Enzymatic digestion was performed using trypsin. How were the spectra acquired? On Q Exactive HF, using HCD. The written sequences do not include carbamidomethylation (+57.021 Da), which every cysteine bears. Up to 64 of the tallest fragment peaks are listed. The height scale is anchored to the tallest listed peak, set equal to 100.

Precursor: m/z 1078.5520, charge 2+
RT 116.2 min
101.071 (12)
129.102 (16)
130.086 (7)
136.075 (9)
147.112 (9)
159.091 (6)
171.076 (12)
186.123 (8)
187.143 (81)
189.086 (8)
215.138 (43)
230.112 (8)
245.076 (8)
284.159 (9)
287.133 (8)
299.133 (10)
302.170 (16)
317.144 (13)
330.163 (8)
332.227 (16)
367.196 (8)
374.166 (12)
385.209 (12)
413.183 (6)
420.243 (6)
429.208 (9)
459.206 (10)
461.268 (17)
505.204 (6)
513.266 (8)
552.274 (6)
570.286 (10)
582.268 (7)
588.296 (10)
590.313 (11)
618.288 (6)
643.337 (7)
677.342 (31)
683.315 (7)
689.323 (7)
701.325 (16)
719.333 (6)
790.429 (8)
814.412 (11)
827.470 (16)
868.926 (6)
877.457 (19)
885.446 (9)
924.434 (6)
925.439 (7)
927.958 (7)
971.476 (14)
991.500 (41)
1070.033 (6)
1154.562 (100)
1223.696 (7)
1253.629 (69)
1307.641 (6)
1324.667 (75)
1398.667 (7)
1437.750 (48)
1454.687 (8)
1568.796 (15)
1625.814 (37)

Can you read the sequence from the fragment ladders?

Charge 2+ and m/z 1078.5520 put the neutral mass of the precursor at 2155.089 Da.

From a start of water plus a proton (19.018), the y ions read from the C-terminal end:
y1 147.112: +128.094 = K
y3 332.227: +185.115 = tentatively G + K, order unknown
y4 461.268: +129.041 = E
y5 590.313: +129.045 = E
y6 677.342: +87.029 = S
y7 790.429: +113.087 = L/I
y8 877.457: +87.028 = S
y9 991.500: +114.043 = N
y10 1154.562: +163.062 = Y
y11 1253.629: +99.067 = V
y12 1324.667: +71.038 = A
y13 1437.750: +113.083 = L/I
y14 1568.796: +131.046 = M
y15 1625.814: +57.018 = G
From the final y ion to the full peptide (MH+): 530.28 = a stretch that the mass alone does not identify

Here is the b series, read from the N-terminus and starting from a proton (1.007):
b2 215.138: +214.131 = tentatively L/I + T, order unknown
b3 302.170: +87.032 = S
b 588.296: +286.126 = a stretch that the mass alone does not identify
b 719.333: +131.037 = M

From b 302.170, y 1625.814 and the neutral mass: 229.12 = tentatively Q + T, order unknown

Partial sequence: {214.131}S{229.12}GMLAVYNSLSEE{185.115}K. L = Leu or Ile.

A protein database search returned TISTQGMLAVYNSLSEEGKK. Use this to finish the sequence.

214.131: TI, 214.132 by calculation
229.12: TQ, 229.106 by calculation
185.115: GK, 185.116 by calculation
The whole peptide comes to 2155.083 Da, against 2155.089 measured.

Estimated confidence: 0.99
Fragment annotation: 101.071 (imm Q), 129.102 (y1-H2O), 130.086 (y1-NH3), 136.075 (imm Y), 147.112 (y1), 171.076 (internal ST-H2O), 186.123 (internal GK), 187.143 (a2), 189.086 (internal ST), 215.138 (b2), 230.112 (internal TQ), 284.159 (b3-H2O), 287.133 (internal TQG), 299.133 (internal STQ-H2O), 302.170 (b3), 317.144 (internal STQ), 330.163 (internal LSE), 332.227 (y3), 374.166 (internal STQG), 385.209 (b4-H2O), 459.206 (internal LSEE), 461.268 (y4), 513.266 (b5-H2O), 570.286 (b6-H2O), 588.296 (b6), 590.313 (y5), 677.342 (y6), 701.325 (b7-H2O), 719.333 (b7), 790.429 (y7), 814.412 (b8-H2O), 868.926 (y16-NH3++), 877.457 (y8), 885.446 (b9-H2O), 927.958 (y17++), 971.476 (y18++), 991.500 (y9), 1070.033 (p-NH3++), 1154.562 (y10), 1253.629 (y11), 1307.641 (y12-NH3), 1324.667 (y12), 1437.750 (y13), 1568.796 (y14), 1625.814 (y15)